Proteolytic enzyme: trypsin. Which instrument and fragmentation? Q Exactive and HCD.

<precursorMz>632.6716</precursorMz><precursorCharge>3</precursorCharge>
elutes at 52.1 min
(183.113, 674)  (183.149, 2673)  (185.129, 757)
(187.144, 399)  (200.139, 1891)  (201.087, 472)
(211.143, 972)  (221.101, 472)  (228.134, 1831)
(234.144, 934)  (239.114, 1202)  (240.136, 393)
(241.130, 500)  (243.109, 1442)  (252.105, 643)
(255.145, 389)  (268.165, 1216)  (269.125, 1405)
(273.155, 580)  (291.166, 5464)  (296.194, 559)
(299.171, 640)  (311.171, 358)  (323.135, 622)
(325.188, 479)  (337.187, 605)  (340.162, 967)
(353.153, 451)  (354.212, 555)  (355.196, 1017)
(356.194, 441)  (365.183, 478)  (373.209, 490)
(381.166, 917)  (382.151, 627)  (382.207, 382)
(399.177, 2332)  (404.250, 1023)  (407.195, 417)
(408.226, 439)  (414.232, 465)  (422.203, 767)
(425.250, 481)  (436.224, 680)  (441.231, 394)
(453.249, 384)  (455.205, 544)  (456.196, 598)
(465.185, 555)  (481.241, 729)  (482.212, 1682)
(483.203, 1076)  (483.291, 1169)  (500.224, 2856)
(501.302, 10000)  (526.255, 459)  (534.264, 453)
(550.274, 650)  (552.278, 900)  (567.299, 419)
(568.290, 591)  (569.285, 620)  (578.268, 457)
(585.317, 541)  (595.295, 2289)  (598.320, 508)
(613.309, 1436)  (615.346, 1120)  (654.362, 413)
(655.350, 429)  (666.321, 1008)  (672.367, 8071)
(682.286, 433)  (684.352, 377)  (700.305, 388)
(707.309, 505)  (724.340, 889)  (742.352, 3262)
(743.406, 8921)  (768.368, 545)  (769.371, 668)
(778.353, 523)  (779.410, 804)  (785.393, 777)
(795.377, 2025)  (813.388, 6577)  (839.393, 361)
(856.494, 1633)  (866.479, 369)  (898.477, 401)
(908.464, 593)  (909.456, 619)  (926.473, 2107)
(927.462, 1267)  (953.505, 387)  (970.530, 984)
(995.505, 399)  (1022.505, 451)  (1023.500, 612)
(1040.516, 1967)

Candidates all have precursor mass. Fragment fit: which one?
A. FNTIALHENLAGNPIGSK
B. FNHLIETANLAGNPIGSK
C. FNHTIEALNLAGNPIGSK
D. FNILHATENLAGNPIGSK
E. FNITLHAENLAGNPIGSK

C

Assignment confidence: 99%
Fragment matches:
* 183.15 = int(PI-CO)
* 185.13 = int(AL)
* 200.14 = int(LN-CO)
* 201.09 = int(EA)
* 211.14 = int(PI)
* 228.13 = int(LN)
* 234.14 = y2
* 239.11 = int(HT)
* 243.11 = int(AGN)
* 268.17 = int(PIG)
* 269.13 = int(GNP)
* 273.16 = y3-H2O
* 291.17 = y3
* 299.17 = y6-H2O^2
* 325.19 = int(NPI)
* 340.16 = int(AGNP)
* 355.20 = int(PIGS)
* 356.19 = int(NLAG)
* 381.17 = b3-H2O
* 382.15 = b3-NH3
* 382.21 = int(GNPI)
* 399.18 = b3
* 404.25 = y4
* 407.20 = b7^2
* 481.24 = int(HTIE)
* 482.21 = b4-H2O
* 483.20 = b4-NH3
* 483.29 = y5-H2O
* 500.22 = b4
* 501.30 = y5
* 585.32 = a5
* 595.30 = b5-H2O
* 598.32 = y6-NH3
* 613.31 = b5
* 615.35 = y6
* 654.36 = y7-H2O
* 672.37 = y7
* 724.34 = b6-H2O
* 742.35 = b6
* 743.41 = y8
* 785.39 = a7
* 795.38 = b7-H2O
* 813.39 = b7
* 856.49 = y9
* 898.48 = a8
* 908.46 = b8-H2O
* 926.47 = b8
* 953.51 = y10-NH3
* 970.53 = y10
* 1022.51 = b9-H2O
* 1040.52 = b9